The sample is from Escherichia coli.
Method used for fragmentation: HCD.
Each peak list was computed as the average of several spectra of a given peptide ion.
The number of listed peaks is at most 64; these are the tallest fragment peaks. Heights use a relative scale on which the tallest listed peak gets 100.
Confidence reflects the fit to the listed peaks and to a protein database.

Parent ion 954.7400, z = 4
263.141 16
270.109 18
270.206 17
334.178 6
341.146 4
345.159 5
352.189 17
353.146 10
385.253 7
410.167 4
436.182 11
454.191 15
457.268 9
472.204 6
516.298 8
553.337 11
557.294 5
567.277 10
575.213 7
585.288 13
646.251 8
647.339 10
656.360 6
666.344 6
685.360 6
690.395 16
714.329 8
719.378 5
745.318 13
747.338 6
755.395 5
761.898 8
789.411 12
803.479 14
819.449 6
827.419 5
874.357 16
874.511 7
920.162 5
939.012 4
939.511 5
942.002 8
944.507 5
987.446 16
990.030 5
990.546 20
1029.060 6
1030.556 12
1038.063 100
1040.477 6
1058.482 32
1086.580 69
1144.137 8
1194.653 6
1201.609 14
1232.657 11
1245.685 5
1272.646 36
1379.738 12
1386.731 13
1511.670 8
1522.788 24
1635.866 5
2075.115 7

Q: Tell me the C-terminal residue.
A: Arginine [R].

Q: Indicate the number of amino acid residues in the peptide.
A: Residues: 37.

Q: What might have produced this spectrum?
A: AC(+57.02)LDDAVELAPGDTTLVPTGLAIHIADPSLAAMMLPR [99%]

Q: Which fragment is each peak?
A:
mz,ion
270.11,int PGD
341.15,int APGD
345.16,b(3)+
385.25,y(3)+
472.20,int PGDTT
516.30,y(4)+
553.34,int PTGLAI
575.21,b(5)+
585.29,int PGDTTL
646.25,b(6)+
647.34,y(5)+
745.32,b(7)+
761.90,y(14)++
789.41,y(7)+
874.36,b(8)+
920.16,y(27)+++
939.01,y(18)++
939.51,y(18)++ iso1
987.45,b(9)+
1029.06,y(20)-H2O++
1038.06,y(20)++
1040.48,b(10)-H2O+
1058.48,b(10)+
1086.58,y(10)+
1144.14,y(22)++
1194.65,y(23)++
1201.61,y(11)+
1272.65,y(12)+
1379.74,y(27)++
1511.67,b(15)-H2O+
1522.79,y(14)+
1635.87,y(15)+
2075.12,y(20)+

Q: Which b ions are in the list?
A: b3, b5, b6, b7, b8, b9 and b10.